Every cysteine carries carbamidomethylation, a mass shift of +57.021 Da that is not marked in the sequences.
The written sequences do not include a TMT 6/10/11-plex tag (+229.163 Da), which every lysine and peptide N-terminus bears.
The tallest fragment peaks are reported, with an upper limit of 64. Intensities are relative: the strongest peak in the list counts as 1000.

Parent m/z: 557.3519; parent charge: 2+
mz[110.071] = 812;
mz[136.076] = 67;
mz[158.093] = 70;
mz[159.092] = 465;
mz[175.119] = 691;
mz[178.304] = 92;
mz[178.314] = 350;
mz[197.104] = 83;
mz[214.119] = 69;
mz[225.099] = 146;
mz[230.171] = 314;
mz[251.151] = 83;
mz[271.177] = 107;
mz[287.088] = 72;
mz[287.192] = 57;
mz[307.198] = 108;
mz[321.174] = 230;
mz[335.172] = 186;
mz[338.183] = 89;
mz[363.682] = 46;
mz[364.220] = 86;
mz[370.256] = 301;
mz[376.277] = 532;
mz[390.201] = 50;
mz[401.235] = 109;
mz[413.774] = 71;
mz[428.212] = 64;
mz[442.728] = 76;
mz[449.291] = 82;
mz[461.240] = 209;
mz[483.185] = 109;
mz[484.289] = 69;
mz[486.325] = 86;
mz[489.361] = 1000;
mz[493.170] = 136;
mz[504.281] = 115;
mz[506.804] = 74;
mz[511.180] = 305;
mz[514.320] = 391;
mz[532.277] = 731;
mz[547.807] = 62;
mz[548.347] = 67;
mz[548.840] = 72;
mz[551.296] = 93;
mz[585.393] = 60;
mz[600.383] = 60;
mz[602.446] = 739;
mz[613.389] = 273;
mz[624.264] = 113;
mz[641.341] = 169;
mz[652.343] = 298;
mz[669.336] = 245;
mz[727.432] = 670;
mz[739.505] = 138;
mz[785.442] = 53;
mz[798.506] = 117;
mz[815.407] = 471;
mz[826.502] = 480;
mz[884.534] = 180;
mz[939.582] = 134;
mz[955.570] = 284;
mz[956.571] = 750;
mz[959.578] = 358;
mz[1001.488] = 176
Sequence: GNLVNVIR
Assignment confidence: 99%
Mods: only the fixed ones
Theoretical neutral mass: 1112.6869 Da
Share of listed intensity explained: 26%
Cleavages seen: 7 of 7
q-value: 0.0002
Protein's organism: Arabidopsis thaliana
Measured neutral mass: 1112.689 Da
Order taken from the database: none
Annotation:
mz,ion
158.09,y_1-17
175.12,y_1
230.17,cleaved tag
271.18,y_2-17
287.19,b_1
401.24,b_2
484.29,y_4-17
486.33,a_3
514.32,b_3
548.35,parent-18^2
548.84,parent-17^2
585.39,a_4
600.38,y_5
613.39,b_4
727.43,b_5
798.51,a_6
826.50,b_6
939.58,b_7
Further peaks fit a co-eluting peptide: CAAHWYTVNYR, charge 3, m/z 557.28; its peaks: y_2 338.18, b_2 461.24, b_3 532.28, y_4 551.30, y_5 652.34, b_4 669.34, y_6 815.41, y_7 1001.49

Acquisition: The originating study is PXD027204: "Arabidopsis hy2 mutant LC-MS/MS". Sample source (organism): Arabidopsis thaliana. Conditions of this sample: strain: Col-4; material: seedlings; genotype: wild type; medium: half-strength Murashige and Skoog, 1% sucrose, agar; fraction: 5. Digestion: trypsin. Tandem mass spectra were obtained on Orbitrap Fusion Lumos by means of HCD fragmentation.